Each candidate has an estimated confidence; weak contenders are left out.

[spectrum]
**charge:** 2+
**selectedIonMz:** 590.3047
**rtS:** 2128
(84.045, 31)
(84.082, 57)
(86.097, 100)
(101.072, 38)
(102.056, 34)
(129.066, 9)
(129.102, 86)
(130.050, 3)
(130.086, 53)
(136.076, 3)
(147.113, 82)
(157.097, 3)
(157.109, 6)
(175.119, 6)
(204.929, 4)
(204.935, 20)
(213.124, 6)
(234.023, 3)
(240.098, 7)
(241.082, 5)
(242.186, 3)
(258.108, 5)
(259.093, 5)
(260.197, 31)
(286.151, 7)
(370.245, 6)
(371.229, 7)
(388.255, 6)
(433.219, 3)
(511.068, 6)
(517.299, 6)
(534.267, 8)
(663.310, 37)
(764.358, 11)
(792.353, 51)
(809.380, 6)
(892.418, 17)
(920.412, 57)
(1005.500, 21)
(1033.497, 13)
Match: REFTEEQLK (confidence 0.99)
Modifications: none
Calculated mass: 1178.5932 Da
Error: +1.4 ppm
Cleavages seen: 7 of 8
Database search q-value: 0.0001
Measured neutral mass: 1178.595 Da
Order not shown by the fragments: R1-E2
Fragment matches:
- 147.113: y1
- 260.197: y2
- 388.255: y3
- 517.299: y4
- 286.151: b2
- 433.219: b3
- 534.267: b4
- 663.310: b5
- 792.353: b6
- 920.412: b7
- 1033.497: b8
- 129.102: y1-H2O
- 130.086: y1-NH3
- 242.186: y2-H2O
- 370.245: y3-H2O
- 371.229: y3-NH3
- 764.358: a6
- 892.418: a7
- 1005.500: a8
- 240.098: int. EQ-H2O
- 241.082: int. EE-H2O
- 258.108: int. EQ
- 259.093: int. EE
- 84.045: Imm-E-H2O
- 84.082: Imm-K-NH3
- 86.097: Imm-L/I
- 101.072: Imm-Q
- 102.056: Imm-E

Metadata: Digestion was done with trypsin. Acquisition was done on Q Exactive.